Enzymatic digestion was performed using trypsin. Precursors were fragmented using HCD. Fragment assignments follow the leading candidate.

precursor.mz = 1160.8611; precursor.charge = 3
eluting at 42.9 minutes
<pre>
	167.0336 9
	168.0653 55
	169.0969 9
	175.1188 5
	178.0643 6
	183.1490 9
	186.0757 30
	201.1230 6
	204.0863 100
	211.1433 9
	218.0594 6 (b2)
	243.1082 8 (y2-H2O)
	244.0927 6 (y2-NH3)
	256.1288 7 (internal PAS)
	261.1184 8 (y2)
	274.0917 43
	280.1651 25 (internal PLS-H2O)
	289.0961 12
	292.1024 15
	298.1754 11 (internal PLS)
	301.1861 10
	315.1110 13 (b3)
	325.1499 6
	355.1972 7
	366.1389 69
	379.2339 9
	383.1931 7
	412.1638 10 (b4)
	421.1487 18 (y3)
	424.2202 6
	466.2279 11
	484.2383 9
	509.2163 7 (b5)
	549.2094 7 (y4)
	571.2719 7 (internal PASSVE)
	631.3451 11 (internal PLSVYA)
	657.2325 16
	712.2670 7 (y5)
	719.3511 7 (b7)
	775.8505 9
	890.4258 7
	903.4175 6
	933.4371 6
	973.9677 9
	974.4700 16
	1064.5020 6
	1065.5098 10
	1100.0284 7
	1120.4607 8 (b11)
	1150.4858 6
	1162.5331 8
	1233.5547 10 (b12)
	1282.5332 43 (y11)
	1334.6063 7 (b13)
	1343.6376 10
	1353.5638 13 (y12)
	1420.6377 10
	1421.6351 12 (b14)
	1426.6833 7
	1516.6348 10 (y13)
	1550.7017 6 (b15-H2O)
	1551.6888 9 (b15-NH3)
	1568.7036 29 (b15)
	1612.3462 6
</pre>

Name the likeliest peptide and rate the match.
- C[+57.0215]GPPPPIDNGDITSFPLSVYAPASSVEYQC[+57.0215]QN, 99%

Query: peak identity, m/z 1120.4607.
It is b11 at m/z 1120.4607: the first 11 residues (CGPPPPIDNGD), charge 1+.

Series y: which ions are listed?
y2, y3, y4, y5, y11, y12 and y13.